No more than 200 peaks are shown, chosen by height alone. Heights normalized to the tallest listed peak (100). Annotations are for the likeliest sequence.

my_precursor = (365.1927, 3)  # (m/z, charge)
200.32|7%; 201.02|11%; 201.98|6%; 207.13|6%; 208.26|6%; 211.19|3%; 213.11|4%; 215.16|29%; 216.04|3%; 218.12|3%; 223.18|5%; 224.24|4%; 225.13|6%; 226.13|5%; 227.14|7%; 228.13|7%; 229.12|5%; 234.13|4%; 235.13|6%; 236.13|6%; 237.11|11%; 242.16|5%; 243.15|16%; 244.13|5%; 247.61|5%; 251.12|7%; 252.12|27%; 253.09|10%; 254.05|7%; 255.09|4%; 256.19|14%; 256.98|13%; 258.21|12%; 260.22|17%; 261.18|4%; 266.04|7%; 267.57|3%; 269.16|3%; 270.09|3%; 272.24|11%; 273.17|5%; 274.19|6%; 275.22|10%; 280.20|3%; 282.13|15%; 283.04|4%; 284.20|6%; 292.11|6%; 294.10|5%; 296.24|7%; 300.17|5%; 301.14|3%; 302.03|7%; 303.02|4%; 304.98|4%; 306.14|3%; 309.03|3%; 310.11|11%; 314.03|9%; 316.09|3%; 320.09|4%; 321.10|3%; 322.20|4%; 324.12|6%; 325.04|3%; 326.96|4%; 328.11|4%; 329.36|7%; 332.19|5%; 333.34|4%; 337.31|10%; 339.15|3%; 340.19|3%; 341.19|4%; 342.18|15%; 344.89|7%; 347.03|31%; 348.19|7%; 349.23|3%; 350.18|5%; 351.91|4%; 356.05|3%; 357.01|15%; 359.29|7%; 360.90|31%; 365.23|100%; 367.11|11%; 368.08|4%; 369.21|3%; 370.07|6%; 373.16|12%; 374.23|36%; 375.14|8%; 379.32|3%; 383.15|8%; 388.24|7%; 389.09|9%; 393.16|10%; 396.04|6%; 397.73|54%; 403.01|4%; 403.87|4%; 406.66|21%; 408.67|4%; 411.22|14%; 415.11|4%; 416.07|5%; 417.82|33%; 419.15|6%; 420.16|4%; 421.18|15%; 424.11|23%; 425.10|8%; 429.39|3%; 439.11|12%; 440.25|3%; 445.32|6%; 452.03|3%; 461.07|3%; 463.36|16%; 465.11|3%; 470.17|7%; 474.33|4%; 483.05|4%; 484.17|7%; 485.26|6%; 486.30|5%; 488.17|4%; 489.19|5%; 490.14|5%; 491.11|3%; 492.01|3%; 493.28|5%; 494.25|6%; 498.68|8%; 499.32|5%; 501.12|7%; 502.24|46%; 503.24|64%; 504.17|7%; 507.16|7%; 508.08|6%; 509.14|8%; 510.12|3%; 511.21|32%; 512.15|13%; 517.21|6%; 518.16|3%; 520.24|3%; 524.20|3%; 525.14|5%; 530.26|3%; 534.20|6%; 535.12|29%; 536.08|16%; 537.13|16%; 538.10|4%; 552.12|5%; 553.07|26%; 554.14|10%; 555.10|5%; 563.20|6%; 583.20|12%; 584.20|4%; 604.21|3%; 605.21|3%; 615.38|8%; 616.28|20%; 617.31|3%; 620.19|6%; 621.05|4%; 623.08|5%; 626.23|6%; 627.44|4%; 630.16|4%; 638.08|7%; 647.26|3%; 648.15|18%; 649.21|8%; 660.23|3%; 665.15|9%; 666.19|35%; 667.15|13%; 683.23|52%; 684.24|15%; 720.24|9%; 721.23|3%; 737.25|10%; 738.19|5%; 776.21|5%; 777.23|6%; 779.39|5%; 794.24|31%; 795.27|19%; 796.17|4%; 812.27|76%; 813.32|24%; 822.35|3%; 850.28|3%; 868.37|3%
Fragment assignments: y2 +LK at 260.22, y3 +N at 374.23, y4 +H at 511.21, y5 +D at 626.23, y6 +G at 683.23, y6++ at 342.18, y7 +E at 812.27, y7++ at 406.66, y8++ +I at 463.36, y9++ +A at 498.68, b3 +PAI at 282.13, b4 +E at 411.22, b6 +GD at 583.20, b6++ at 292.11, b7 +H at 720.24, b7++ at 360.90, b8++ +N at 417.82, b4-H2O at 393.16, y3 M+1 at 375.14, y4 M+1 at 512.15, b6 M+1 at 584.20, y6 M+1 at 684.24, b7 M+1 at 721.23, y7 M+1 at 813.32
Shortlist:
1) PAIEGDHNLK | almost certain
Modifications: none | Molecular formula: C47H76N14O16 | Monoisotopic mass: 1092.5564 Da | Precursor error: -0.1 ppm | Intensity explained: 24% | Bonds covered: 8 of 9 | Neutral mass: 1092.556 Da | Peptide ends: one end was not made by the enzyme

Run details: Organism(s): Bacillus subtilis subsp. subtilis NCIB 3610 = ATCC 6051 = DSM 10. Protein cleavage by trypsin. Ion dissociation was performed by HCD. Expect fragment mass errors of up to 0.5 m/z.